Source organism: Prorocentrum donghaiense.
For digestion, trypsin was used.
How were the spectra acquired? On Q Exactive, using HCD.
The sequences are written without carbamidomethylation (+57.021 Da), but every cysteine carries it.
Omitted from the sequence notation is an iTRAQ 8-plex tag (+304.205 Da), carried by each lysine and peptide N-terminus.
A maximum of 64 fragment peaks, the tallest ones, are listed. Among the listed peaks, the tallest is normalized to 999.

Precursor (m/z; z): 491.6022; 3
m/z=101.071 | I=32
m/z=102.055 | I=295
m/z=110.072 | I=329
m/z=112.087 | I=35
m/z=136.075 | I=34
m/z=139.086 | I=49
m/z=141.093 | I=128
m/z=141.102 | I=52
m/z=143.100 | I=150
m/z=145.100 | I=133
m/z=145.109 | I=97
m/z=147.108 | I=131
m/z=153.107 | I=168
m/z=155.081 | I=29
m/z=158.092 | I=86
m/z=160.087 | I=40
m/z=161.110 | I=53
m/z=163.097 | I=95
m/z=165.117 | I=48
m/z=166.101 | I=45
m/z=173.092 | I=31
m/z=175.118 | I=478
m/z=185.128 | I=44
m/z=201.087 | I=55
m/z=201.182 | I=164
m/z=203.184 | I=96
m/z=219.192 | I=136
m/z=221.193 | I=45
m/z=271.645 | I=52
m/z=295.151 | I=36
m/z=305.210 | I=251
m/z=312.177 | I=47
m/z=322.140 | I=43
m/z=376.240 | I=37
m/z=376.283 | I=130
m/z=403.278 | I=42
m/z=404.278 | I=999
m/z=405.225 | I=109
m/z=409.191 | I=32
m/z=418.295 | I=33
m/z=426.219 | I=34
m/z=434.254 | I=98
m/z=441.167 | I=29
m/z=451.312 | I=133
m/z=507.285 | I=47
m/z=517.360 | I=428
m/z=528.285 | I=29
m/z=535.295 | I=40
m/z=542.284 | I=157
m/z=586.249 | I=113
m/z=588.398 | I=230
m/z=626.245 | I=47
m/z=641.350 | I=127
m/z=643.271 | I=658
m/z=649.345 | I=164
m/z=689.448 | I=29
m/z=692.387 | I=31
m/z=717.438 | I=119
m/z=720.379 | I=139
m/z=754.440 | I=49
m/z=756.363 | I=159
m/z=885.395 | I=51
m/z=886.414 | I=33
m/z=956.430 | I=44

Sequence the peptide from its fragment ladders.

With a charge of 3+, the precursor at m/z 491.6022 amounts to 1471.785 Da as a neutral molecule.

From a start of water plus a proton (19.018), the y ions read from the C-terminal end:
y1 175.118: +156.100 = R
y2 312.177: +137.059 = H
y3 426.219: +114.042 = N
y4 586.249: +160.030 = C(+57.02)
y5 643.271: +57.022 = G
y6 756.363: +113.092 = L/I
y7 885.395: +129.032 = E
y8 956.430: +71.035 = A
Taking the last y ion from MH+ leaves 516.36 = a gap that could be L/I + V, after taking off the terminal +304.21

Here is the b series, read from the N-terminus and starting from a proton (1.007):
b1 404.278: +403.271 = V with the terminal +304.21
b2 517.360: +113.082 = L/I
b3 588.398: +71.038 = A
b4 717.438: +129.040 = E

It matches VIAEIGCNHR, which is 1471.787 Da by calculation. Note that the steps do not separate L from I.

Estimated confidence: 99%
Identified fragments: 102.055 (immonium E), 110.072 (immonium H), 112.087 (immonium R-NH3), 158.092 (y1-NH3), 173.092 (int. AE-CO), 175.118 (y1), 185.128 (int. IA), 201.087 (int. AE), 295.151 (y2-NH3), 305.210 (whole tag), 312.177 (y2), 322.140 (y5++), 376.283 (a1), 404.278 (b1), 409.191 (y3-NH3), 426.219 (y3), 517.360 (b2), 586.249 (y4), 588.398 (b3), 626.245 (y5-NH3), 643.271 (y5), 689.448 (a4), 717.438 (b4), 756.363 (y6), 885.395 (y7), 956.430 (y8)